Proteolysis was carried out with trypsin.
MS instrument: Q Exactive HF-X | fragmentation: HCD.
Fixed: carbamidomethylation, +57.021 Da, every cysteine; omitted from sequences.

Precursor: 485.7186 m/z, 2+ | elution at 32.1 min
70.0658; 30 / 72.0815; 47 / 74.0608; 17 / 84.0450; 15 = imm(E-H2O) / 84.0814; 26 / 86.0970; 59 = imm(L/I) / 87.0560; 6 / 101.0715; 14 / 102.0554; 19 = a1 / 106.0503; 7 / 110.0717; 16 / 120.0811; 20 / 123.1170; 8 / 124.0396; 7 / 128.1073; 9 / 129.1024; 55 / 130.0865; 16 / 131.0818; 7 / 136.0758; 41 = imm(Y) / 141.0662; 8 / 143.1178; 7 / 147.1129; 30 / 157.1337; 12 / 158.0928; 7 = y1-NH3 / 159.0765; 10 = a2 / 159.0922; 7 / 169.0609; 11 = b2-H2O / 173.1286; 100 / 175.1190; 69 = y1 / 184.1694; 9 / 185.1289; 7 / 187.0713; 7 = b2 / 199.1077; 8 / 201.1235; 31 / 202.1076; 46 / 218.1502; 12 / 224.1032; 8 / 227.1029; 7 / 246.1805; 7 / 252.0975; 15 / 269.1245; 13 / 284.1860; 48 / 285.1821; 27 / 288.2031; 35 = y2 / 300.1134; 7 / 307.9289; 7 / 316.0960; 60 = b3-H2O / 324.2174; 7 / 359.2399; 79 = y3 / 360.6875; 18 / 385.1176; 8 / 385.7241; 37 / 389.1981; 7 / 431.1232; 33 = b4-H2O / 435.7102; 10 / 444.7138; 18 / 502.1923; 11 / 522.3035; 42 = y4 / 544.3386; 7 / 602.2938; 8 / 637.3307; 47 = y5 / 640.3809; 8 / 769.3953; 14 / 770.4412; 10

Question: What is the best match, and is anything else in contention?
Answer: EGM(+15.99)DYALR, confident

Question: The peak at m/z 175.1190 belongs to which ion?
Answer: m/z 175.1190 is y1: the last residue (R), charge 1+.